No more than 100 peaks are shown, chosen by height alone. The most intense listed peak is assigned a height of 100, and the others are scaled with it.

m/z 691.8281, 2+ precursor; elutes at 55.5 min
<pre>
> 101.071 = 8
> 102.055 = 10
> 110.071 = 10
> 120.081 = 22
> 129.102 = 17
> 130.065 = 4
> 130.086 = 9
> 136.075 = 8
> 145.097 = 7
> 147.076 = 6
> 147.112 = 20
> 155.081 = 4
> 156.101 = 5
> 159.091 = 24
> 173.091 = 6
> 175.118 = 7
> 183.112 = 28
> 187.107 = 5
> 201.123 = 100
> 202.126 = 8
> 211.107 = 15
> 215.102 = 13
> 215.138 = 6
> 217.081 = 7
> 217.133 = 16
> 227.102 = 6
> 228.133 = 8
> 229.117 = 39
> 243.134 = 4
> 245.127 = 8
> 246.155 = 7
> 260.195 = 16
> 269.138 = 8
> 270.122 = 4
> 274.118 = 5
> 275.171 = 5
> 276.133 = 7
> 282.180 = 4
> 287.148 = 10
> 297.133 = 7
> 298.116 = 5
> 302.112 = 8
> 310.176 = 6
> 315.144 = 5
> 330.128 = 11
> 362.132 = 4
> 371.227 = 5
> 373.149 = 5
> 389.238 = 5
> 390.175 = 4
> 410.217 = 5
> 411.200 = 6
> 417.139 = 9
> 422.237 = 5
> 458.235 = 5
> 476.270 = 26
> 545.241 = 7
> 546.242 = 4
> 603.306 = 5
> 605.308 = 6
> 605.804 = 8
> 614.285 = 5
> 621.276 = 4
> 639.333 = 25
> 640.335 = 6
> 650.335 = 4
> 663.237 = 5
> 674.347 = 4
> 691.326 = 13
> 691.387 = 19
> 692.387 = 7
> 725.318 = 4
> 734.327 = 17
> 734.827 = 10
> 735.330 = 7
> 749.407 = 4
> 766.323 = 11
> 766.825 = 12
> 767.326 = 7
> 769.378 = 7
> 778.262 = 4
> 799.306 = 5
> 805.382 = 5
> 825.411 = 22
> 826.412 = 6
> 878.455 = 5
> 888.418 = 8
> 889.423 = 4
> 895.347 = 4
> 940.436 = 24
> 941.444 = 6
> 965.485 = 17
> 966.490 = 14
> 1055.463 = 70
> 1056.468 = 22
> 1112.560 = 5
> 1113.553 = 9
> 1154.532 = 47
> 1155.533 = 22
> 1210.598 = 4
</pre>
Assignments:
* 147.112 = y1
* 260.195 = y2
* 389.238 = y3
* 476.270 = y4
* 639.333 = y5
* 825.411 = y6
* 940.436 = y7
* 1055.463 = y8
* 1154.532 = y9
* 229.117 = b2
* 129.102 = y1-H2O
* 130.086 = y1-NH3
* 371.227 = y3-H2O
* 211.107 = b2-H2O
* 310.176 = b3-H2O
* 102.055 = a1
* 201.123 = a2
* 187.107 = internal-VD-CO
* 215.102 = internal-VD
* 215.138 = internal-EI-CO
* 217.081 = internal-SE
* 243.134 = internal-EI
* 274.118 = internal-DW-CO
* 302.112 = internal-DW
* 330.128 = internal-VDD
* 417.139 = internal-DDW
* 136.075 = immonium Y
* 159.091 = immonium W
* 202.126 = a2+i
* 640.335 = y5+i
* 826.412 = y6+i
* 941.444 = y7+i
* 1056.468 = y8+i
* 1155.533 = y9+i
Interpretation: EVVDDWYSEIK (99%)
Chemical formula: C63H91N13O22 | Precursor error: +1.1 ppm | Matched intensity: 56% | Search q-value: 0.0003 | Protein: Uncharacterized protein LOC116291892 isoform X2 (LOC116291892, A0A6P8HJE1) | Observed mass: 1381.642 Da | Order not shown by the fragments: E1-V2

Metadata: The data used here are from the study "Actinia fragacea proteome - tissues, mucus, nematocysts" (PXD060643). Organism of origin: Actinia fragacea. The sample: extract: SDT buffer protein extract, trypsin digest. Proteins were subjected to digestion with trypsin. The instrument was Q Exactive HF.